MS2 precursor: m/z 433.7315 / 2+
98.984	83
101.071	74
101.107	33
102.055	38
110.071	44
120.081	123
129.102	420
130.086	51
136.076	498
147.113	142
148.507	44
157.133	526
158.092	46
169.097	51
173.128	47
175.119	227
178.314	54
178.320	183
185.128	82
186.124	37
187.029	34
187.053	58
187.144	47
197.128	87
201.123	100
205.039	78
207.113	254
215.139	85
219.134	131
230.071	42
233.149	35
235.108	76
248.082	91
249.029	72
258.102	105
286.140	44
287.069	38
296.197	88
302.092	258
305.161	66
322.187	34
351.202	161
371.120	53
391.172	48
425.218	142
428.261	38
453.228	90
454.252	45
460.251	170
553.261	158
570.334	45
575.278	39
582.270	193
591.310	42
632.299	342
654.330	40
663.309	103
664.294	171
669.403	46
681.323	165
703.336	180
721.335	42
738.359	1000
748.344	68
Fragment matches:
a1: 101.107
immonium E: 102.055
immonium F: 120.081
y1-NH3: 158.092
b2-NH3: 169.097
y1: 175.119
b2: 186.124
int(GVE): 286.140
y2-NH3: 305.161
y2: 322.187
parent-NH3++: 425.218
y3: 453.228
y4: 582.270
y6-NH3: 721.335
y6: 738.359
Rank 1: KGVEMFR
Assignment confidence: 99%
Could also be: n/a
Modified residues: none | Explained intensity: 27% | Measured neutral mass: 865.448 Da | Residues whose order the peaks leave open: none

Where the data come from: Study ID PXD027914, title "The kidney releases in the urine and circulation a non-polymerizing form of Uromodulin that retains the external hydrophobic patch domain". Conditions of this sample: organism: Homo sapiens; method: Orbitrap Fusion Lumos, trypsin digest, EThcD. Digestion protease: trypsin. Fragmentation | HCD.